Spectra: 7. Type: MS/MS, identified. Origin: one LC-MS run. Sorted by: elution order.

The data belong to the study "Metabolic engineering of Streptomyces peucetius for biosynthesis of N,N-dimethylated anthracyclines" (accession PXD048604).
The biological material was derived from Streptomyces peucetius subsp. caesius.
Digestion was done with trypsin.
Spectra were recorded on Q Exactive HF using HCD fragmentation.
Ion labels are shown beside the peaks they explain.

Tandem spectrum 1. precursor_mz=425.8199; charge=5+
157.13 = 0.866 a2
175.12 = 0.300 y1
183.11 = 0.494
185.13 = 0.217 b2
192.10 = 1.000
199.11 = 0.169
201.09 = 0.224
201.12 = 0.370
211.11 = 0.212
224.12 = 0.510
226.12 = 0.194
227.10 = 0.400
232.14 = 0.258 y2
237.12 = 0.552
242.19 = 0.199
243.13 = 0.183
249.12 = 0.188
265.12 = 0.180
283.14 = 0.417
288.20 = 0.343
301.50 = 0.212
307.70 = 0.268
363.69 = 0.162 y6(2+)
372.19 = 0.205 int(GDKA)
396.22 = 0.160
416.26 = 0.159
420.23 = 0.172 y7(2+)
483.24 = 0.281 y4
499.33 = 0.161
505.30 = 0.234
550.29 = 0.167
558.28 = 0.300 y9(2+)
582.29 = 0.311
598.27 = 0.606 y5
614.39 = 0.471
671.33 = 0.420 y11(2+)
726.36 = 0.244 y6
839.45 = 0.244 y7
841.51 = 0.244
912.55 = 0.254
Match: AIEVGDKAPEFELKDNHGR
Conf.: almost certain
Elemental formula: C92H145N27O31; Matched intensity: 34%; Bond coverage: 9 of 18; Neutral mass: 2124.063 Da

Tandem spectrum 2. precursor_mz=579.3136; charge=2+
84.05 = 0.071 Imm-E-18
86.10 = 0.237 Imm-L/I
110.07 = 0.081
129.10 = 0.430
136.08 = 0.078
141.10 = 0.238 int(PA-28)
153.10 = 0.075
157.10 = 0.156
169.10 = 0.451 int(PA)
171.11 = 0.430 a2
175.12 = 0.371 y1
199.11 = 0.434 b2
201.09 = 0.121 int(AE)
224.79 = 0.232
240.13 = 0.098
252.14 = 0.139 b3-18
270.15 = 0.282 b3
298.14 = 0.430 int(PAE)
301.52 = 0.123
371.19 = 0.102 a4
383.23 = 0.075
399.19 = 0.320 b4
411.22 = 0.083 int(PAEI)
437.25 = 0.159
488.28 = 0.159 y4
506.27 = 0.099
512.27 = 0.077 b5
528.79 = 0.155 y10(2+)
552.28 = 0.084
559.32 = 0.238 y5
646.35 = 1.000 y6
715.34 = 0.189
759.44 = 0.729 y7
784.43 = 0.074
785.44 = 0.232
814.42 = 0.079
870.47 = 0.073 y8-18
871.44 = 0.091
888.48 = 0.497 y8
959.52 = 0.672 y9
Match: TPAEISAALER
Conf.: almost certain
Elemental formula: C49H84N14O18; Matched intensity: 76%; Bond coverage: 8 of 10; Neutral mass: 1156.613 Da

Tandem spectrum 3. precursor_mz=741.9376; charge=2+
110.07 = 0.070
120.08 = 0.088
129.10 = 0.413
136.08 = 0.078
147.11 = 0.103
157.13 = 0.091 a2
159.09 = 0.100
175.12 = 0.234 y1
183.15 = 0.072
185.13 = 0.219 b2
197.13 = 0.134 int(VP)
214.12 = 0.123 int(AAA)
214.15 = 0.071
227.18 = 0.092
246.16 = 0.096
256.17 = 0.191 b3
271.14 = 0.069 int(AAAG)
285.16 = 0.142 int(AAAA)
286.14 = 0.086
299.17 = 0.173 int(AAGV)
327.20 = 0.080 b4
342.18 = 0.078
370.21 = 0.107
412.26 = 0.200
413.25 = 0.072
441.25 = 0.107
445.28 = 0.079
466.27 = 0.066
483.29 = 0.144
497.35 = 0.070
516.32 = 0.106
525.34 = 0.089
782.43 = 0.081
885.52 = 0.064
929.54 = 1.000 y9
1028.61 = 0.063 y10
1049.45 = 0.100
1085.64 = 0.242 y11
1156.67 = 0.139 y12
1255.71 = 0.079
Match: IAAAAGVPVVLTSASR
Conf.: highly likely
Elemental formula: C65H115N19O20; Matched intensity: 52%; Bond coverage: 7 of 15; Neutral mass: 1481.861 Da

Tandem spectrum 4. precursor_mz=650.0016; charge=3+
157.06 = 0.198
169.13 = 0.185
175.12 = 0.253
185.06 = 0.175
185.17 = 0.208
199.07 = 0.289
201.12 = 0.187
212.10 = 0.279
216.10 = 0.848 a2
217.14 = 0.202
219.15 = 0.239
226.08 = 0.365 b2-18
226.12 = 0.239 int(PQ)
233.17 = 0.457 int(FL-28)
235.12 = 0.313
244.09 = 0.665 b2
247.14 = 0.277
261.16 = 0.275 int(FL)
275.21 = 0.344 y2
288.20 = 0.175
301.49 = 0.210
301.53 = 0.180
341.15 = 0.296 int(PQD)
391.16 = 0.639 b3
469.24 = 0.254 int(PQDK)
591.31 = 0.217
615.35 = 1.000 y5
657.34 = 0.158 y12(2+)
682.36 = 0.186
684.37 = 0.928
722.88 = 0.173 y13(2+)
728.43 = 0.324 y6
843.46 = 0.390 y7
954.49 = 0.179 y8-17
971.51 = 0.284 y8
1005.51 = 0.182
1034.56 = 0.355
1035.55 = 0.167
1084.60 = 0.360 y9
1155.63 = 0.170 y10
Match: NEFLMGTALQDLPQDKK
Conf.: almost certain
Elemental formula: C85H138N22O28S; Matched intensity: 58%; Bond coverage: 11 of 16; Neutral mass: 1946.983 Da

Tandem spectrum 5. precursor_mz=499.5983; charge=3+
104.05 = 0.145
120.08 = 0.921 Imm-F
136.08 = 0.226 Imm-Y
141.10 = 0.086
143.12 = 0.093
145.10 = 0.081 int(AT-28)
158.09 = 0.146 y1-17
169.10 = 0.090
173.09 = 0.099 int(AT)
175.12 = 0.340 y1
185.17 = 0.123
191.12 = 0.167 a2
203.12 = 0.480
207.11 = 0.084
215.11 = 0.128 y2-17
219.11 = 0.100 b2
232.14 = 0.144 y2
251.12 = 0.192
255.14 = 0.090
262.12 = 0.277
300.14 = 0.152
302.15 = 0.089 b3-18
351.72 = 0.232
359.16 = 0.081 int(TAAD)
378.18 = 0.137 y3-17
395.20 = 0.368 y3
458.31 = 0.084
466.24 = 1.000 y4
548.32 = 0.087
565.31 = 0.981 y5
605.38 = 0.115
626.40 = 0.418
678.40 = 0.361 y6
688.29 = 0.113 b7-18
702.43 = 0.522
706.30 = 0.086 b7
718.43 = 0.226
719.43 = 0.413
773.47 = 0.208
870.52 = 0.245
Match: FATAADELLVAYGR
Conf.: almost certain
Elemental formula: C68H105N17O21; Matched intensity: 56%; Bond coverage: 8 of 13; Neutral mass: 1495.773 Da

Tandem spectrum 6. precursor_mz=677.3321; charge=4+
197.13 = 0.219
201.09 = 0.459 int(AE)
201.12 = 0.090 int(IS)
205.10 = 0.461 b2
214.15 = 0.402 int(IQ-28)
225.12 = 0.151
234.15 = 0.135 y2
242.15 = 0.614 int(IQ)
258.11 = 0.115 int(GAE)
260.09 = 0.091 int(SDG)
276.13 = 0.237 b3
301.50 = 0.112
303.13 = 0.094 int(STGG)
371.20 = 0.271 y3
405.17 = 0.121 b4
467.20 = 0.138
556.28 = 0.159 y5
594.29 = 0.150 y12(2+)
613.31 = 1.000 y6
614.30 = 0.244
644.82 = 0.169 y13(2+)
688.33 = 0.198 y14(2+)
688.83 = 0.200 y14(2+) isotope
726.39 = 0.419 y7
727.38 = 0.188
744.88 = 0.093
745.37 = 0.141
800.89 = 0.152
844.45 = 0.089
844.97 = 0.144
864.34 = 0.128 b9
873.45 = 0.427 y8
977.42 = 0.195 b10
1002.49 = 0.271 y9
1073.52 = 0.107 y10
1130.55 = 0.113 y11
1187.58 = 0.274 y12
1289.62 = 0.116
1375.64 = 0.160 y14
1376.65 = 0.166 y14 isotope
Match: GFAEAESDGIIQISTGGAEFLGGQHSK
Conf.: almost certain
Elemental formula: C117H180N32O42; Matched intensity: 80%; Bond coverage: 17 of 26; Neutral mass: 2705.299 Da

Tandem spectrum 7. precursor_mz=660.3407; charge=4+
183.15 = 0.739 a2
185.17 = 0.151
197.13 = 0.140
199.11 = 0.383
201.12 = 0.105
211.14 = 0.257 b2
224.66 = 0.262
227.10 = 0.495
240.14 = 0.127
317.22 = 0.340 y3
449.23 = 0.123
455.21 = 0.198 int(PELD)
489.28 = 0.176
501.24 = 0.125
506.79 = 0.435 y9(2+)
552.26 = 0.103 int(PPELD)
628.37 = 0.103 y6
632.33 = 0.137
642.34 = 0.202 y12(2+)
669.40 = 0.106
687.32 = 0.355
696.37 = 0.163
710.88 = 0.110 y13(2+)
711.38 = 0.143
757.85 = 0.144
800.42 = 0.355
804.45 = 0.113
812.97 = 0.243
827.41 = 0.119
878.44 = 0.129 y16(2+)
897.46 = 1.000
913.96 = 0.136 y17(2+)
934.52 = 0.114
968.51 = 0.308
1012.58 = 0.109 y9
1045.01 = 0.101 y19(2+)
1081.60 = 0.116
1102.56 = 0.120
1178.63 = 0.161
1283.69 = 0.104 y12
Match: LPPELDFAGMFHGVDERVPVDGLK
Conf.: highly likely
Elemental formula: C120H184N30O35S; Matched intensity: 35%; Bond coverage: 9 of 23; Neutral mass: 2637.334 Da